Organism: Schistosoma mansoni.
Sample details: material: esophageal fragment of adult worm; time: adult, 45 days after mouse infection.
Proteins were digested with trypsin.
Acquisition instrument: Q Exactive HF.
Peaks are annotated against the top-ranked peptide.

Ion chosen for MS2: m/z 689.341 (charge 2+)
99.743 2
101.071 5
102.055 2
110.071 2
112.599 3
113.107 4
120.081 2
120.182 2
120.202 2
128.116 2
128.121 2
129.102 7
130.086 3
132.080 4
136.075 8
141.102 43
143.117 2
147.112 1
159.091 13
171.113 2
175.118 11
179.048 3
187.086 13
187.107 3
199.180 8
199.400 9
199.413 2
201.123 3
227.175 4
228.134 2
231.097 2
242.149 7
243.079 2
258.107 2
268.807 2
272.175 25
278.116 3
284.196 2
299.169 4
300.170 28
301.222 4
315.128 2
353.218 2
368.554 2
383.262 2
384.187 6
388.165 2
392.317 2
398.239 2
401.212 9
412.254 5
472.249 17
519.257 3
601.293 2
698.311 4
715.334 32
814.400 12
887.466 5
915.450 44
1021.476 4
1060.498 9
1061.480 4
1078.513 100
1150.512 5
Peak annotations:
102.055	imm(E)
136.075	imm(Y)
159.091	imm(W)
175.118	y1+
201.123	int(TV)
272.175	a2+
300.170	b2+
315.128	int(NEA)
384.187	y3-NH3+
401.212	y3+
472.249	y4+
601.293	y5+
698.311	y6-NH3+
715.334	y6+
814.400	y7+
915.450	y8+
1060.498	y9-H2O+
1061.480	y9-NH3+
1078.513	y9+
Candidate sequences: {"LWYTVNEAPER": "99%"}
Modified residues: none
Molecular formula: C63H92N16O19
Monoisotopic mass: 1376.6725 Da
Matched intensity: 63%
Cleavages seen: 8 of 10
Species: Schistosoma mansoni
Neutral mass: 1376.667 Da
Order not fixed by the main ion series: L1-W2, P9-E10